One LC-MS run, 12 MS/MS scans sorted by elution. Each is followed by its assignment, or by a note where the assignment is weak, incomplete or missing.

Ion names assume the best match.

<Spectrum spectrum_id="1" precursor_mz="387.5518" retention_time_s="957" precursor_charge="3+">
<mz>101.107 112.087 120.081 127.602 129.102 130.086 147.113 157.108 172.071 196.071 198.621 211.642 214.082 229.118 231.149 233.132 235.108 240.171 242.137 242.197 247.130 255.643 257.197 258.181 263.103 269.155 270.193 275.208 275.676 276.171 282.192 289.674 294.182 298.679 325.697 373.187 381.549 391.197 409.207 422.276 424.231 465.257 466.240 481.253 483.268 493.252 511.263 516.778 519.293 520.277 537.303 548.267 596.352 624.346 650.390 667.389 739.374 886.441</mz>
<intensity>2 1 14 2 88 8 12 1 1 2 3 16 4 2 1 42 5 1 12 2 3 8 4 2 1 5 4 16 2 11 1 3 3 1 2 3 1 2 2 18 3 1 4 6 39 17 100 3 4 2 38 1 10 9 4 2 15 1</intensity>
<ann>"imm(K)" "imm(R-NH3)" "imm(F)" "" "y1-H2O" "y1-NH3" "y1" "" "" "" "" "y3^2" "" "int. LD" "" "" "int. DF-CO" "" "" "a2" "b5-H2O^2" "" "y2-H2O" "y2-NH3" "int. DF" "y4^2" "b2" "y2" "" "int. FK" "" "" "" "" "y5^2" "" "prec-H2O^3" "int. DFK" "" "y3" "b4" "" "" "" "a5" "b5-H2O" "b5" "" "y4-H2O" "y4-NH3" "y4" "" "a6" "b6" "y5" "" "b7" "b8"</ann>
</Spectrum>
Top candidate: RID(-h2o)GSLDFKK (prob. 0.80); else RIDGS(-h2o)LDFKK (prob. 0.10)
Protein: Fibrinogen gamma chain (Fgg, Q8VCM7)
Protein's organism: Mus musculus

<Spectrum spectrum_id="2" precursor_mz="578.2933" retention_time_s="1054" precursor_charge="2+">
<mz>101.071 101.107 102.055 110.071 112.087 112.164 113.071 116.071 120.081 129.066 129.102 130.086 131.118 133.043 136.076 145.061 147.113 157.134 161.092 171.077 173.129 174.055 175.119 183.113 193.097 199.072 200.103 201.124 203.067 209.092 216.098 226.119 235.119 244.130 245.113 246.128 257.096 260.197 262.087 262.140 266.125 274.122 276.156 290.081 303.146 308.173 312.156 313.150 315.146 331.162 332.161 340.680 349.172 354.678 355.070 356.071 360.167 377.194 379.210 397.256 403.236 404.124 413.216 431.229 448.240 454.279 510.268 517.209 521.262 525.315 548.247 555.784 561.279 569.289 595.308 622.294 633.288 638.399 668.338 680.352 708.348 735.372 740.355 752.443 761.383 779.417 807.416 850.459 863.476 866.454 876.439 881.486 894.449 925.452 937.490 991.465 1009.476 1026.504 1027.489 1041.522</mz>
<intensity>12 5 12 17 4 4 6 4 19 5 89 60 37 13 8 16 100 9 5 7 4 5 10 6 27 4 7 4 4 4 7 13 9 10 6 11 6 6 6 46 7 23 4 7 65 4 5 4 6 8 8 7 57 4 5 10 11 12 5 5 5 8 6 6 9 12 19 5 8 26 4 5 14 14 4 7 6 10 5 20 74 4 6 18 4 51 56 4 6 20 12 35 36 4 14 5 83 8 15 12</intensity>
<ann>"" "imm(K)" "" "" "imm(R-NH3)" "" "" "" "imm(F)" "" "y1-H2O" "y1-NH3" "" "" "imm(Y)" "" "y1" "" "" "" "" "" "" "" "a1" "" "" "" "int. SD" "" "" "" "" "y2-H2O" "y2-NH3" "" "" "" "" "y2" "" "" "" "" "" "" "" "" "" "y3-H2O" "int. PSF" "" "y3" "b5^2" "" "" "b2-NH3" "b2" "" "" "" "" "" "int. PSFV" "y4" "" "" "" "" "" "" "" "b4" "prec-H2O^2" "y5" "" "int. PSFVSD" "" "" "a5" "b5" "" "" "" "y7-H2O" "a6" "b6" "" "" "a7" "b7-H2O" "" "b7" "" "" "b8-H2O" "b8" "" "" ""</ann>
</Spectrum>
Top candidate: (cam)-YRPSFVSDK (prob. 0.70)

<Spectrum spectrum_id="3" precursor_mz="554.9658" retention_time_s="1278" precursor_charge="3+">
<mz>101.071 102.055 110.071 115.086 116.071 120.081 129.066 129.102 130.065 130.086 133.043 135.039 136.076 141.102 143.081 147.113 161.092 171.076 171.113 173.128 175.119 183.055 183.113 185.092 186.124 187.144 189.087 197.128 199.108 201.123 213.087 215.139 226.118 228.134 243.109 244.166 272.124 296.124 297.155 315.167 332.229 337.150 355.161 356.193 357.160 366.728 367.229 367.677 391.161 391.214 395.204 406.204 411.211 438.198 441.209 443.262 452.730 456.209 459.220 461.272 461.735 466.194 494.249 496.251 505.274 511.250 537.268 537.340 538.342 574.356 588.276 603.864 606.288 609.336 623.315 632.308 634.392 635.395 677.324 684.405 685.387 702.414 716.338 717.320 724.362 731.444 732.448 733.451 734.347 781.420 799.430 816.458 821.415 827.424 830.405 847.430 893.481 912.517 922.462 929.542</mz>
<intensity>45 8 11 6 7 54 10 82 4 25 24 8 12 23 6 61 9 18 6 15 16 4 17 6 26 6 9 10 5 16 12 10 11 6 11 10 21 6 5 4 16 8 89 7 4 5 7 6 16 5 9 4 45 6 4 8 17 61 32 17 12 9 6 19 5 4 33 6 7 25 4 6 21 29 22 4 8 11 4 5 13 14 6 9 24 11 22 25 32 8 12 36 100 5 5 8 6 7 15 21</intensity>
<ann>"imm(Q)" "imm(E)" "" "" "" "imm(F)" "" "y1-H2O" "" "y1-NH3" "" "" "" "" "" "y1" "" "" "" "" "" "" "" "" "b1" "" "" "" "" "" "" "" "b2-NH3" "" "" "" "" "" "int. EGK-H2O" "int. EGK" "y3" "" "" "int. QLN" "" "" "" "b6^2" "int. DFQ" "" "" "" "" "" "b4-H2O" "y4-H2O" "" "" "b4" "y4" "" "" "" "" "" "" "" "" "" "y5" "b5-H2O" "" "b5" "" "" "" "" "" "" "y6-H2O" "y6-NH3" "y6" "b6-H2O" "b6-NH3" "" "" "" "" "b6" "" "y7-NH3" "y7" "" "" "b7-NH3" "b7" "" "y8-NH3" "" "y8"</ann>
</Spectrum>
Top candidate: (cam)-KGTDFQLNQLEGKK (prob. 0.40); else K(cam)GTDFQLNQLEGKK (prob. 0.35)

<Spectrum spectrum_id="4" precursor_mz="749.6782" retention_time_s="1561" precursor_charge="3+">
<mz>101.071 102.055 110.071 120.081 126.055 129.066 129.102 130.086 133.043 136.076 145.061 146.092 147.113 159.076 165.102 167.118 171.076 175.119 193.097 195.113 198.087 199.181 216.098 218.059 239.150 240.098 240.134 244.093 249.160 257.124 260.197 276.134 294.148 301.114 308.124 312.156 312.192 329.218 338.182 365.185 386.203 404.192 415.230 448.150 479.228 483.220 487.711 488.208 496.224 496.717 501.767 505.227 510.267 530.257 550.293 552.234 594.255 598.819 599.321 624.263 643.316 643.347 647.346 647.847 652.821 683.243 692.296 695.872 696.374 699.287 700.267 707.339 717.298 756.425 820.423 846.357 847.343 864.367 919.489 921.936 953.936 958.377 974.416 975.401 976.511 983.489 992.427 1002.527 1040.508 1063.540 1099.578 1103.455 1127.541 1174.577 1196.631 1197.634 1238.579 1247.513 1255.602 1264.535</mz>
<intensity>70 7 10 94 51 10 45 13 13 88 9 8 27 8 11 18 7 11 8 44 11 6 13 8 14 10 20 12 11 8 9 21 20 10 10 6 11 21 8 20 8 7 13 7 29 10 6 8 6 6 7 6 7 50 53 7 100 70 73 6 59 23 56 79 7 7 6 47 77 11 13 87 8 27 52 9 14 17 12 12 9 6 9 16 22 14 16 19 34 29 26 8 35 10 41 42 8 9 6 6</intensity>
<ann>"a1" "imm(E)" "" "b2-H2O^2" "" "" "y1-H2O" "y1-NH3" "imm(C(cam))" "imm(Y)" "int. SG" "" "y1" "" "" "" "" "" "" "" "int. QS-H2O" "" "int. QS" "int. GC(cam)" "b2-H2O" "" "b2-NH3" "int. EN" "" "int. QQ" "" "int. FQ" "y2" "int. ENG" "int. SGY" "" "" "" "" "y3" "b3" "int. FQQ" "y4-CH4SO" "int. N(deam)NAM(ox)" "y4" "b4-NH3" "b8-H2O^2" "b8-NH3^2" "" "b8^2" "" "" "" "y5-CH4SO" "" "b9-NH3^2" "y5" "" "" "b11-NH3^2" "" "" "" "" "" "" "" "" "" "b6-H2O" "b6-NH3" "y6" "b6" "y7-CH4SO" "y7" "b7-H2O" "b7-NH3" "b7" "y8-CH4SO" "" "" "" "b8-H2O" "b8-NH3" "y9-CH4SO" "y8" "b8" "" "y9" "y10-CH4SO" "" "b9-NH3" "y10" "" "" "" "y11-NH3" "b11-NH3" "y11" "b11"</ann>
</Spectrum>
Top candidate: QKENGC(cam)FQQSGYLLN(deam)NAM(ox)K (prob. 0.95)
Calculated mass: 2246.0096 Da
Protein: Pregnancy zone protein (Pzp, Q61838)
Protein's organism: Mus musculus

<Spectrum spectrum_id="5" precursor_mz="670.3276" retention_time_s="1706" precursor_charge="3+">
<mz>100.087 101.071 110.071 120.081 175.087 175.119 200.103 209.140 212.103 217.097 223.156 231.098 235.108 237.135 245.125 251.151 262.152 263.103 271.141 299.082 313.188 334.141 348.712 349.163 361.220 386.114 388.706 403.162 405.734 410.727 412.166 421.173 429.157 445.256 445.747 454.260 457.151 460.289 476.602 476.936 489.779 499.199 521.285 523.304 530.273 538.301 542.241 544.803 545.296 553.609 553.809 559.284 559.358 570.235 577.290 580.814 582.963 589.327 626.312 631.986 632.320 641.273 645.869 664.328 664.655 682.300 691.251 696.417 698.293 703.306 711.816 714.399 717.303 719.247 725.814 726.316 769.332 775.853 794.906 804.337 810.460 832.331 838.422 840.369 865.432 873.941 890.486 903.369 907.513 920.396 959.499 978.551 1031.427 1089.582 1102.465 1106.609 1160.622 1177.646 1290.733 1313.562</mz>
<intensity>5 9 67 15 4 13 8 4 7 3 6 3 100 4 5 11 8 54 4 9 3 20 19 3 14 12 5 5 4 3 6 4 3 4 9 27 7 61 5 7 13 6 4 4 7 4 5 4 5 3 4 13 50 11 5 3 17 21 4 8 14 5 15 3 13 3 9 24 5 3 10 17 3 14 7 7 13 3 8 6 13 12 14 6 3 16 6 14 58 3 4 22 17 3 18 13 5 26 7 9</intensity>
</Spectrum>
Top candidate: unknown

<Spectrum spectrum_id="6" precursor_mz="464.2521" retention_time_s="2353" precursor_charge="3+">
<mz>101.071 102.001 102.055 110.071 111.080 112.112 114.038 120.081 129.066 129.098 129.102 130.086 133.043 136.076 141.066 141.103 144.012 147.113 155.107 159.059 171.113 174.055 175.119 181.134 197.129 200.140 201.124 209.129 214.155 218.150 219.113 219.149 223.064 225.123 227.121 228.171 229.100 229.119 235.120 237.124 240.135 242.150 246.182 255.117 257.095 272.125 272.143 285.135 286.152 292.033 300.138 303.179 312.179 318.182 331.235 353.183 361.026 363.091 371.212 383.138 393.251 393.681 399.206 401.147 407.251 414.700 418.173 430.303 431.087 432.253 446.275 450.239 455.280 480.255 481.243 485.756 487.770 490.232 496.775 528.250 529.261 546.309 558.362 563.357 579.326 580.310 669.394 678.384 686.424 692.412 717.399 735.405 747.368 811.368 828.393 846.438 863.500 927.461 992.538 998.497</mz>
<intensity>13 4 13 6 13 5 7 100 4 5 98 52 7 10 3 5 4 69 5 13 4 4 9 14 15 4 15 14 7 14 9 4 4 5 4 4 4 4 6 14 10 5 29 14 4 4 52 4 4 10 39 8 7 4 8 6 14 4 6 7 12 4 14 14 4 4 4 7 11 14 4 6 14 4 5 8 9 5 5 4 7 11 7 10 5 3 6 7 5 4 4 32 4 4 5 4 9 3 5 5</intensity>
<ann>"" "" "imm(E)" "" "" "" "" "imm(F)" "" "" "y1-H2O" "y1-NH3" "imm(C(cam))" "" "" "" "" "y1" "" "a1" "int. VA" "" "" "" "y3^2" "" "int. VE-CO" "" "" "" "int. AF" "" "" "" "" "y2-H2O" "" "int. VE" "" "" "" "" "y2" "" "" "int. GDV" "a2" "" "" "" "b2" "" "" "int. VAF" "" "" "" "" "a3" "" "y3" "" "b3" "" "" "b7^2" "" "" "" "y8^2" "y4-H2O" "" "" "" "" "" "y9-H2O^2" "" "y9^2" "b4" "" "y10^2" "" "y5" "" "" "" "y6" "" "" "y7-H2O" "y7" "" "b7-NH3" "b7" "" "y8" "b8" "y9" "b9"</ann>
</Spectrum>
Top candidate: (+26)-C(cam)LVEKGDVAFVK (prob. 0.85)
Calculated mass: 1389.7326 Da

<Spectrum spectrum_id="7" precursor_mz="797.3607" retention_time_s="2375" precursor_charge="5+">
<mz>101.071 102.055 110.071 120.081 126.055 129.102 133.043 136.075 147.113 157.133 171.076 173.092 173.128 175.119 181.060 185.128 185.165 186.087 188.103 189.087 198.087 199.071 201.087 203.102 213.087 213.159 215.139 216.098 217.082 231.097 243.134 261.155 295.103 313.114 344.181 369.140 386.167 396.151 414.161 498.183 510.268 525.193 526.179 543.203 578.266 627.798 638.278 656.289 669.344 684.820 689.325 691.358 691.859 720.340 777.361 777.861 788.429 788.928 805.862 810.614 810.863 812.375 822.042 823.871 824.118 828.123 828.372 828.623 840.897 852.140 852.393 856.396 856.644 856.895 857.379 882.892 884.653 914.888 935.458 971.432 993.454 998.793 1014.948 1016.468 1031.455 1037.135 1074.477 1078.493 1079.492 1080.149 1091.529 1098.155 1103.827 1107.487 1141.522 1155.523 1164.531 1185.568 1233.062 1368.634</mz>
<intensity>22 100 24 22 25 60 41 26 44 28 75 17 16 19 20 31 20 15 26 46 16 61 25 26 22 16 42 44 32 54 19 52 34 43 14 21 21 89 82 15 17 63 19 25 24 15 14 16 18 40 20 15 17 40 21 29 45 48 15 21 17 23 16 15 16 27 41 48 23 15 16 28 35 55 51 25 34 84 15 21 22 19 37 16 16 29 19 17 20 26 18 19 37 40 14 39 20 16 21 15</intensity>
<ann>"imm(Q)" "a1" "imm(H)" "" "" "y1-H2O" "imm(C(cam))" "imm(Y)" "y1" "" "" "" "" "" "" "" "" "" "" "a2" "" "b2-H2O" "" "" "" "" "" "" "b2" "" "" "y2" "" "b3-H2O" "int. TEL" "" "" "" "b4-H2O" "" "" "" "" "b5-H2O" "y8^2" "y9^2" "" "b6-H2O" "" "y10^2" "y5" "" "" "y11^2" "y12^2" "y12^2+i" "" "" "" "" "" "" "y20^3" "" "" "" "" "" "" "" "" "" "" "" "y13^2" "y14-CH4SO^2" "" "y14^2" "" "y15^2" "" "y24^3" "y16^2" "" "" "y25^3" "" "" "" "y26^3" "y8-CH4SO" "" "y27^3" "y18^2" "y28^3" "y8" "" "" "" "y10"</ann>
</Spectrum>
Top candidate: ESNTELAEDC(cam)EIKHLGQSLDC(cam)NANVYM(ox)RPW(ox)ENK (prob. 0.55); else ESNTELAEDC(cam)EIKHLGQSLDC(cam)NANVYM(ox)RP(ox)WENK (prob. 0.15)

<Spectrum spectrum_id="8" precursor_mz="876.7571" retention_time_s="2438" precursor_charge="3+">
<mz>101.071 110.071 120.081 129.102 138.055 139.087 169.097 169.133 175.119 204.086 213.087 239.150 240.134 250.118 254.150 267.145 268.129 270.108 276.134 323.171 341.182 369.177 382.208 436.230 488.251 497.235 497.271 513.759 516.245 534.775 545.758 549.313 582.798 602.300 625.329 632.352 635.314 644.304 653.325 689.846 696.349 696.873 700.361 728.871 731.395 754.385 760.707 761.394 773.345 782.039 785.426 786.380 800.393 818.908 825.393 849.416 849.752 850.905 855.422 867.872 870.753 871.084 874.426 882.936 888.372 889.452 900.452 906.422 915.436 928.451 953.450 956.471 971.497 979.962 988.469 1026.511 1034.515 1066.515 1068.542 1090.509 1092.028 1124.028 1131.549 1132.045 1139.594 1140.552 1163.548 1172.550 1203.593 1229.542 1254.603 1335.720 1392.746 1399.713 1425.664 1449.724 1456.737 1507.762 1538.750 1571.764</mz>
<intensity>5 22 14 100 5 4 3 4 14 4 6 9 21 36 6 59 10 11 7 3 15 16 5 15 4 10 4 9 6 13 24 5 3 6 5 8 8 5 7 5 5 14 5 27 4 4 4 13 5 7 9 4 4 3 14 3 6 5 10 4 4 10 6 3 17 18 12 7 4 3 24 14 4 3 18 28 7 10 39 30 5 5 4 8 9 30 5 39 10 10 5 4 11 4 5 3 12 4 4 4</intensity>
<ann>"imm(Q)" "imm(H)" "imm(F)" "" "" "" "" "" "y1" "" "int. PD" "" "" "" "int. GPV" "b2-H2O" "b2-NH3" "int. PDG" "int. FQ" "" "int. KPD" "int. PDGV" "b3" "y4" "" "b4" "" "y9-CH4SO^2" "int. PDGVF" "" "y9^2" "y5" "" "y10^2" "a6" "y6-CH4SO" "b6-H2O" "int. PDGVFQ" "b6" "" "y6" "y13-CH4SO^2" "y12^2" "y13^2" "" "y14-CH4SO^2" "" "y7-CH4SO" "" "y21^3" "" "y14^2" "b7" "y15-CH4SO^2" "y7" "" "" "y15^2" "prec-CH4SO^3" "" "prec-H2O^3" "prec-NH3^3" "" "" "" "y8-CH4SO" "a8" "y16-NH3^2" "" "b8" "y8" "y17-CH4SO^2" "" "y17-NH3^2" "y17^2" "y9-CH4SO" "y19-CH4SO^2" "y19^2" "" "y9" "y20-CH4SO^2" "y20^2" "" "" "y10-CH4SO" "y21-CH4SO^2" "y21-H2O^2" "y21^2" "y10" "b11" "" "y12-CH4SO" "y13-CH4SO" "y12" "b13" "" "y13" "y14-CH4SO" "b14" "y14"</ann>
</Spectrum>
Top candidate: (fo)-QKPDGVFQEDGPVIHQEM(ox)IGGFR (prob. 0.90)
Calculated mass: 2627.2438 Da
Protein: Complement C3 (C3, P01027)
Protein's organism: Mus musculus

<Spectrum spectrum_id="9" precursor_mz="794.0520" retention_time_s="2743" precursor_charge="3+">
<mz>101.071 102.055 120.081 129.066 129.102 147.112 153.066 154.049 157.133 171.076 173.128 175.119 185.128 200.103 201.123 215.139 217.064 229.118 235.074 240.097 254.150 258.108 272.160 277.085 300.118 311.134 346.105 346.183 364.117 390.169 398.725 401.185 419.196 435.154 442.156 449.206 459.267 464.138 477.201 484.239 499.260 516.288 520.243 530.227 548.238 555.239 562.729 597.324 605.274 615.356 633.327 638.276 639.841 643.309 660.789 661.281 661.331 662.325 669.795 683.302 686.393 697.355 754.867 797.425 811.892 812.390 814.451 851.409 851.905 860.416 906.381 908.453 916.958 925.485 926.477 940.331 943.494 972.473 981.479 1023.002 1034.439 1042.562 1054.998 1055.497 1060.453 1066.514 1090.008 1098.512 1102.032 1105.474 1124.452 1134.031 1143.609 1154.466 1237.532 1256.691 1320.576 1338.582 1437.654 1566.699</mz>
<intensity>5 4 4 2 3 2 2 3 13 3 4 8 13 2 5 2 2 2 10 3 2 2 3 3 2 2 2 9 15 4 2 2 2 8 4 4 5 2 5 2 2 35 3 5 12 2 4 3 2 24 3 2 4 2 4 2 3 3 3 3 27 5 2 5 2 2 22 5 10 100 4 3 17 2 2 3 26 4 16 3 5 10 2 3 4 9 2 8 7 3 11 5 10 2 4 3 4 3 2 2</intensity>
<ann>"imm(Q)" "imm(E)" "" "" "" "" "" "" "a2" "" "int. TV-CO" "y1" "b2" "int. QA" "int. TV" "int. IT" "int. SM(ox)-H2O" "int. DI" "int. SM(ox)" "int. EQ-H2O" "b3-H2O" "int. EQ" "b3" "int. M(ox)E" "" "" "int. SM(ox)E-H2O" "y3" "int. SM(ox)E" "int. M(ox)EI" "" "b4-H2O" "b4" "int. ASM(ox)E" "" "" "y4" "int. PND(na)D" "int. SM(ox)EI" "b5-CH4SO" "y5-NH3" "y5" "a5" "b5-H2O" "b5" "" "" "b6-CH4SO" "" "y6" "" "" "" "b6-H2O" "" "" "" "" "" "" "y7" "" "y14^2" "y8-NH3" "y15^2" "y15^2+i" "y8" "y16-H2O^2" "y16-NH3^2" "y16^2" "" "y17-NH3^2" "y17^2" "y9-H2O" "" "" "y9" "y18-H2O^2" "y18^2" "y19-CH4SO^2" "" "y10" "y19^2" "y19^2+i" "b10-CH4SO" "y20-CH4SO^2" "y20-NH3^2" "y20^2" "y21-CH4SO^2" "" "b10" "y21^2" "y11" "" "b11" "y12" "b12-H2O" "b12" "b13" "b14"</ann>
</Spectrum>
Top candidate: IASM(ox)EIPNDDITVEQAVGLGNR plus a sodium ion in place of a proton (+21.982 Da), site not determined (prob. 0.90)
Protein: Leukemia inhibitory factor receptor (Lifr, P42703)
Protein's organism: Mus musculus

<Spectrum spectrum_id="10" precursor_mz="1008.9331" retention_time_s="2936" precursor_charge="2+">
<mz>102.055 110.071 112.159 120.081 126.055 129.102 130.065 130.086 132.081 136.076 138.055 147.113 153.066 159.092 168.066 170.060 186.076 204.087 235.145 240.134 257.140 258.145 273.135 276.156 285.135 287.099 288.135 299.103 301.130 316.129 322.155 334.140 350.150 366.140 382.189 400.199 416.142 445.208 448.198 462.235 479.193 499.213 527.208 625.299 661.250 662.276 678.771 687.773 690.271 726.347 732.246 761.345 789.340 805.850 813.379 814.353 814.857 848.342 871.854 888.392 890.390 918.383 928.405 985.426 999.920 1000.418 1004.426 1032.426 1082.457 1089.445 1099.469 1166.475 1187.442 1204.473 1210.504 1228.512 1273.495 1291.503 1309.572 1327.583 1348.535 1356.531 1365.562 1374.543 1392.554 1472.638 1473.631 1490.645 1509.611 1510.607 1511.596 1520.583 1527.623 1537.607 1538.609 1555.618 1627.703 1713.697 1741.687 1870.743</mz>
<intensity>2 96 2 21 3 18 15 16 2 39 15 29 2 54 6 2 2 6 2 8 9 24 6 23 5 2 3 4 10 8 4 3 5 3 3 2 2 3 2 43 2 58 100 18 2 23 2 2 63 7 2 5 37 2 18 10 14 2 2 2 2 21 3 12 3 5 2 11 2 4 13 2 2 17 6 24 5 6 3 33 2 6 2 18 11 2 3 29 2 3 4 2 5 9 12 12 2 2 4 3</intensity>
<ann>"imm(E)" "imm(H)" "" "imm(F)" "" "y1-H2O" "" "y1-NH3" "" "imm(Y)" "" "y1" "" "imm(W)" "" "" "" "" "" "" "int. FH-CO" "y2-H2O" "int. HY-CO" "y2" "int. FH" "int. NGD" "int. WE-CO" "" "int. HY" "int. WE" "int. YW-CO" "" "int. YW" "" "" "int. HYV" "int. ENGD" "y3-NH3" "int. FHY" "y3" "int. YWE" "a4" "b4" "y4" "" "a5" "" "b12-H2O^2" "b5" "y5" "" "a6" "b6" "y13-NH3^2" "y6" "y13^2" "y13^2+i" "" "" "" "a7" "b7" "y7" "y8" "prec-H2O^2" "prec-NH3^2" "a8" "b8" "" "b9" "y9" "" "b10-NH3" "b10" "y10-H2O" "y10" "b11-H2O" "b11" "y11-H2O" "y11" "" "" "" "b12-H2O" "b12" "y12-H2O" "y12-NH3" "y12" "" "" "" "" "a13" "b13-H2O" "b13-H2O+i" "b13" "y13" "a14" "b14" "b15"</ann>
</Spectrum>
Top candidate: C(pyrocam)VFHYVENGDSTYWEK (prob. 0.40)

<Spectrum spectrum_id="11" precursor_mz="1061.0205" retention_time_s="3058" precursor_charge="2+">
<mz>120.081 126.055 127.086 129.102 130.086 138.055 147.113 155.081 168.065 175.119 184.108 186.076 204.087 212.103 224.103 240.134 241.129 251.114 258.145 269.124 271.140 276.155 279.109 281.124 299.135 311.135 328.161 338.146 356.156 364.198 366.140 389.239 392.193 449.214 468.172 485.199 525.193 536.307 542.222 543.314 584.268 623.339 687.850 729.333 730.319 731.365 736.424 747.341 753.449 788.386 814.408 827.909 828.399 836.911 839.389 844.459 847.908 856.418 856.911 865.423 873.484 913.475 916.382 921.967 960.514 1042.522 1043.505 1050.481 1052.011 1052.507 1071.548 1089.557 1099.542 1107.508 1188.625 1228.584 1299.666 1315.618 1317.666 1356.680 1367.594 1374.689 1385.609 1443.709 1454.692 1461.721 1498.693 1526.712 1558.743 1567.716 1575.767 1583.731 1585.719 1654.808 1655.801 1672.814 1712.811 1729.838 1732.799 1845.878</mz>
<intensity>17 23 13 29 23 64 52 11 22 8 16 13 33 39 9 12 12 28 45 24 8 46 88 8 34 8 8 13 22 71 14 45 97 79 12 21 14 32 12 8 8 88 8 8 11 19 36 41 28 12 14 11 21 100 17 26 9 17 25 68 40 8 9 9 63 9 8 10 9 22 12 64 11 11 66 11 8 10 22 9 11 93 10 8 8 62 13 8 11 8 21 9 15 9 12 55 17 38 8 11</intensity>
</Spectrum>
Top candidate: no peptide assigned

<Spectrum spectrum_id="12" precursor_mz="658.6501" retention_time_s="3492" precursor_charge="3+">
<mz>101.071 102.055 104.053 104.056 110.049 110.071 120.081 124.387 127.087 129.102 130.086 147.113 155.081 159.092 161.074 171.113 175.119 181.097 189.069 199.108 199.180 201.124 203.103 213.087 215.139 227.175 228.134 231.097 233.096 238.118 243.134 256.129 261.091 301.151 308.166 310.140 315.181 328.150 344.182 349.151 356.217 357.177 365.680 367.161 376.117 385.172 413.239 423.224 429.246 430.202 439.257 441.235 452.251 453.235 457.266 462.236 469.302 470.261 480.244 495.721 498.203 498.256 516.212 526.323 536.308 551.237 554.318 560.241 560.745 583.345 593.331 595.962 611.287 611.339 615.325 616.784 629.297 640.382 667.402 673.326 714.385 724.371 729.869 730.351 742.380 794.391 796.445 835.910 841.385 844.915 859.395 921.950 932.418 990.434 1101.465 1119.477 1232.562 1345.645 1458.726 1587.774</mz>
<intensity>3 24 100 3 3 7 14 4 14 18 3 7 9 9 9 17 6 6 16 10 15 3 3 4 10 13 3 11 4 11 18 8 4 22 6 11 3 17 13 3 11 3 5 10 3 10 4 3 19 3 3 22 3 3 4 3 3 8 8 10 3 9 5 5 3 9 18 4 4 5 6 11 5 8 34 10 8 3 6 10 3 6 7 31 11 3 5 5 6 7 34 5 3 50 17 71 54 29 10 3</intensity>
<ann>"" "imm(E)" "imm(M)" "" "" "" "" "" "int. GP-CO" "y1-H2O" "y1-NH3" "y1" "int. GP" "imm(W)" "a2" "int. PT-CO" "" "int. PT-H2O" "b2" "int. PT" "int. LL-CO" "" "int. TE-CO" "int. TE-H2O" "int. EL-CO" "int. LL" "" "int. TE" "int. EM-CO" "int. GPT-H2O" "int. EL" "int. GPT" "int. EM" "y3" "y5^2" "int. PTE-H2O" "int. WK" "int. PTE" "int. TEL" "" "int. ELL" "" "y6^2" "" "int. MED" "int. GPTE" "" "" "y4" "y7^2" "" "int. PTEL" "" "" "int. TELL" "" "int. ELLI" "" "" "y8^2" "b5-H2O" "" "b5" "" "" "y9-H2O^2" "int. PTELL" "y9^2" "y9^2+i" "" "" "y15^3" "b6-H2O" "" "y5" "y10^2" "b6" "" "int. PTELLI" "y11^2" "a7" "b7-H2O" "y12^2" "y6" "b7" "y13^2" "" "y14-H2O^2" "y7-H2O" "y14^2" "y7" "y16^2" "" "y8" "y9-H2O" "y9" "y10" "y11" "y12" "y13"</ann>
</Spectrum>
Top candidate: MGPTELLIEMEDWKGD(-h2o)K (prob. 0.90)
Calculated mass: 1972.9274 Da
Protein: Fibrinogen beta chain (Fgb, Q8K0E8)
Protein's organism: Mus musculus

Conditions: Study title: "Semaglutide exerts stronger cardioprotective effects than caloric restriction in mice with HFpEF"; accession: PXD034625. Species: Mus musculus. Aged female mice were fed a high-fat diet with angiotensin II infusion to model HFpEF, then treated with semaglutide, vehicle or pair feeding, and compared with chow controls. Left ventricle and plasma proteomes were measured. Conditions of this sample: material: blood plasma. The protease used was trypsin. Precursor fragmentation: HCD.